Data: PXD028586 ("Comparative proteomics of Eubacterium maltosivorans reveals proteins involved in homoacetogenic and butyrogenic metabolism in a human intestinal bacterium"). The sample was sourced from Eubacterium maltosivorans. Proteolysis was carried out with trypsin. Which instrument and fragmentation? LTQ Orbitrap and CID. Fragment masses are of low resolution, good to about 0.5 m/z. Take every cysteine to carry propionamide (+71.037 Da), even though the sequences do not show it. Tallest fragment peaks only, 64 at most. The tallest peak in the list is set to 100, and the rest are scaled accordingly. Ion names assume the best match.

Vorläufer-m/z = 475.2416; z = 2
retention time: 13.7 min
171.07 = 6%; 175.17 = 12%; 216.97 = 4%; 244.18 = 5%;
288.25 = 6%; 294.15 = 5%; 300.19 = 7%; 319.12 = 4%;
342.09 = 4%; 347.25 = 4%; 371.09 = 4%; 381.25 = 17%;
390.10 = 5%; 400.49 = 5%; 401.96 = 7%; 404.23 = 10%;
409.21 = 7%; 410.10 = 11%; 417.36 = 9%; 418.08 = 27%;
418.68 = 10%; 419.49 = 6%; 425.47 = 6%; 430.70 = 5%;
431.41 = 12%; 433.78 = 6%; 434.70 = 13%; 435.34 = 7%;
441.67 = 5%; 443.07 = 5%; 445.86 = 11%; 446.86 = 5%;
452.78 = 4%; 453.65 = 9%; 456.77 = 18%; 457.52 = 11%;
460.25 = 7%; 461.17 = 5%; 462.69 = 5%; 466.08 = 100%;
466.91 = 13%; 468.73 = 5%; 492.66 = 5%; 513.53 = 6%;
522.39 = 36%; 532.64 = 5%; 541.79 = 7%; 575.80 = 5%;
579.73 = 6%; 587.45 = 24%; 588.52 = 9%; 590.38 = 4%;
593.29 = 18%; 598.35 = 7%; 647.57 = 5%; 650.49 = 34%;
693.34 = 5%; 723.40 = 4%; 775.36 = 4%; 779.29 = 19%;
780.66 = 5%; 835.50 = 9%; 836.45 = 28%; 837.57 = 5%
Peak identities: y1 +R 175.17, y2 +I 288.25, y3 +M[Oxidation] 435.34, y4 +S 522.39, y5 +A 593.29, y6 +G 650.49, y7 +E 779.29, y8 +G 836.45, y8 2+ 418.68, b2 +IG 171.07, b3 +E 300.19, b8 775.36, y3-H2O 417.36, precursor-H2O 2+ 466.08, y8 isotope 837.57
Hits:
  IGEGASM[Oxidation]IR (high)
Modified residues: oxidation on M7
Chemical formula: C38H68N12O14S
Error: -1.3 ppm
Backbone bonds with an ion: 8 of 8
Species: Eubacterium maltosivorans
Residues the ladder does not order: none